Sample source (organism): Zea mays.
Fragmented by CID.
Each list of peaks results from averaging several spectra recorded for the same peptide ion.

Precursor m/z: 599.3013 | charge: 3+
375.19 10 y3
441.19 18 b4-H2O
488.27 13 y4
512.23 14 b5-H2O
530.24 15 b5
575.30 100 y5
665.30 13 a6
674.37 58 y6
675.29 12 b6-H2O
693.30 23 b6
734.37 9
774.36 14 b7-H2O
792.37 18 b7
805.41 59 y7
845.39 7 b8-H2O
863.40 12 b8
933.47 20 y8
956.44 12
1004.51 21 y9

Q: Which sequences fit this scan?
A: {"ETLDAYVAQMVSLAER": "high"}

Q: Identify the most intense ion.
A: At m/z 575.30 the ion is y5, which denotes the last 5 residues (SLAER), charge 1+.

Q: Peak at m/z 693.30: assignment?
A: m/z 693.30: b6, the first 6 residues (ETLDAY), charge 1+.